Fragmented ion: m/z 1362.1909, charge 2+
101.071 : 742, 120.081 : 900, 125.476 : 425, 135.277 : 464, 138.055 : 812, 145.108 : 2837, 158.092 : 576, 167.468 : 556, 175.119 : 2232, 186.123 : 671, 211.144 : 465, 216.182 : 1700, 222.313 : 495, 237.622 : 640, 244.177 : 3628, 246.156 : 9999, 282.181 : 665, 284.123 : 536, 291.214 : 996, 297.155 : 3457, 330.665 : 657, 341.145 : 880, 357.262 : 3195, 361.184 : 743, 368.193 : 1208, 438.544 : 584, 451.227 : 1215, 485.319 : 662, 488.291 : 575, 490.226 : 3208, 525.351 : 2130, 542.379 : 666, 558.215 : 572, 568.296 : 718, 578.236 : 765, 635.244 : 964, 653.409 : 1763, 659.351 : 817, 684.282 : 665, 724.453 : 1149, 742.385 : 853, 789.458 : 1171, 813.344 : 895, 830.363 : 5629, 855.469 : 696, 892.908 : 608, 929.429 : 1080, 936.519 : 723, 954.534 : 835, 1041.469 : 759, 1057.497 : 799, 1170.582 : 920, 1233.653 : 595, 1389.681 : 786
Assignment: [iTRAQ4plex]-VLPAQATEYAFAFIQVPQDEDAR
Conf.: 0.99
Mods: an iTRAQ 4-plex tag on the N-terminus
Calculated mass: 2722.3724 Da
Precursor error: -1.9 ppm
Matched intensity: 72%
Backbone bonds with an ion: 14 of 22
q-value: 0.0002
Protein match: Staphylococcal nuclease domain-containing protein 1 (Snd1, Q78PY7)
Species: Mus musculus
Order not fixed by the main ion series: P3-A4, T7-E8, Y9-F13, P17-D19
Fragment matches:
m/z 101.07: Imm-Q
m/z 120.08: Imm-F
m/z 145.11: whole tag
m/z 158.09: y1-NH3
m/z 175.12: y1
m/z 211.14: LP internal
m/z 216.18: a1
m/z 244.18: b1
m/z 246.16: y2
m/z 282.18: LPA internal
m/z 297.16: PAQ internal
m/z 341.15: PQD internal
m/z 357.26: b2
m/z 361.18: y3
m/z 368.19: PAQA internal
m/z 490.23: y4
m/z 525.35: b4
m/z 653.41: b5
m/z 724.45: b6
m/z 813.34: y7-NH3
m/z 830.36: y7
m/z 929.43: y8
m/z 936.52: b8-H2O
m/z 954.53: b8
m/z 1057.50: y9
m/z 1170.58: y10

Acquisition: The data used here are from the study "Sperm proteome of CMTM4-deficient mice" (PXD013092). The sample was obtained from Mus musculus. Experimental condition: material: sperm; itraq mix: Cmtm4 knockout and wild type. Enzyme: trypsin. MS instrument: Q Exactive.